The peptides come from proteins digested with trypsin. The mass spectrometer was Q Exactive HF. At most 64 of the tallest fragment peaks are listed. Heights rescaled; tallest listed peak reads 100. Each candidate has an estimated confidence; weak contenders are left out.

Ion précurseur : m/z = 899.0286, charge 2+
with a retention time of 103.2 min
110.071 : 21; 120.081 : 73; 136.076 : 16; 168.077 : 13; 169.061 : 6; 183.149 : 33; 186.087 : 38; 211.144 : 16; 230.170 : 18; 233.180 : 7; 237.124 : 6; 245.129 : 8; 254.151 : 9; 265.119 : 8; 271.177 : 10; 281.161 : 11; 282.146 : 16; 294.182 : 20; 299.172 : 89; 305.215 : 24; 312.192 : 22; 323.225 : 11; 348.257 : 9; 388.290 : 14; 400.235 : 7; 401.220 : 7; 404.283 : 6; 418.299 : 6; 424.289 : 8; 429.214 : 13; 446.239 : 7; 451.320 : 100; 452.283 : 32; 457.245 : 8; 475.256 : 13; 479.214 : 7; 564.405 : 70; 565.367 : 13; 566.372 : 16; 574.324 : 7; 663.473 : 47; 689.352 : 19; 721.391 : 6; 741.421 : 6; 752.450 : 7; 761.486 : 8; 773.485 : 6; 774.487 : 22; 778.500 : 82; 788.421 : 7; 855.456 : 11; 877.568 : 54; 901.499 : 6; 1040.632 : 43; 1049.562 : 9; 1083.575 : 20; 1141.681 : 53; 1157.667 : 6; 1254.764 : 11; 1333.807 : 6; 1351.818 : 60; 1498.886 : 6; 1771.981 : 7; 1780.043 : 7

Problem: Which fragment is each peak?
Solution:
120.081 → imm(F)
136.076 → imm(Y)
168.077 → b2-H2O
169.061 → b2-NH3
183.149 → internal PI-CO
186.087 → b2
211.144 → internal PI
237.124 → internal TY-CO
245.129 → internal FP
265.119 → internal TY
271.177 → a3
281.161 → b3-H2O
282.146 → b3-NH3
294.182 → internal PIT-H2O
299.172 → b3
305.215 → intact tag
312.192 → internal PIT
429.214 → b4-NH3
446.239 → b4
451.320 → y1
475.256 → internal PITY
479.214 → internal TYVD
564.405 → y2
574.324 → internal PITYV
663.473 → y3
689.352 → internal PITYVD
778.500 → y4
877.568 → y5
1040.632 → y6
1141.681 → y7
1254.764 → y8
1333.807 → y9-H2O
1351.818 → y9
1498.886 → y10

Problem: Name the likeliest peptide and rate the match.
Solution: {"QGIFPITYVDVLK(+304.21)": 0.99}

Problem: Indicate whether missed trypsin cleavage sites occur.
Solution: The peptide contains none.

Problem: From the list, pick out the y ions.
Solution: y1, y2, y3, y4, y5, y6, y7, y8, y9 and y10.

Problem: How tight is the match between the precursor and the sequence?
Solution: Computed m/z 899.0277, giving +1.0 ppm error.

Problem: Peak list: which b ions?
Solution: b2, b3 and b4.